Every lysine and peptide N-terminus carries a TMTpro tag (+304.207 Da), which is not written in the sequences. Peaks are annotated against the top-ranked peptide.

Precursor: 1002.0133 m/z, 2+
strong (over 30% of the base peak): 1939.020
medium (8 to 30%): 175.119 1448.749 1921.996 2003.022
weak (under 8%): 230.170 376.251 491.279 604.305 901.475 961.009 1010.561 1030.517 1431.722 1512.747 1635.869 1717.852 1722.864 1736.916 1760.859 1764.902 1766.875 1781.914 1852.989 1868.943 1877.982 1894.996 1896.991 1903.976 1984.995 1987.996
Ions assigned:
y1 +R	175.12
y5	604.31
y12	1512.75
b1 +A	376.25
b2 +D	491.28
y8-CH4SO	901.48
y9-CH4SO	1030.52
y12-CH4SO	1448.75
b12-CH4SO	1635.87
b13-CH4SO	1764.90
precursor	2003.02
Candidate sequences:
  ADYVREM[+15.9949]LTTQAER | good
Error: +0.3 ppm; Explained intensity: 24%; Protein match: Myosin regulatory light chain 2, ventricular/cardiac muscle isoform (MYL2, P10916); Species: Homo sapiens; Observed mass: 2002.012 Da; Residues whose order the peaks leave open: Y3-T9, T10-E13

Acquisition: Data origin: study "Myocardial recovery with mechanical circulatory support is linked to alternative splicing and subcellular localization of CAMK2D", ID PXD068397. Source species: Homo sapiens. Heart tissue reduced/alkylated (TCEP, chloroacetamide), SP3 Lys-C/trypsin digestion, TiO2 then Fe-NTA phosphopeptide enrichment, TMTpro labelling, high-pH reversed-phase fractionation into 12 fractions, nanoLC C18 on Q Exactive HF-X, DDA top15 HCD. Proteolysis: trypsin. MS instrument: Q Exactive HF-X. Multiply charged fragments may be listed at their singly charged m/z, since the data were charge-deconvoluted.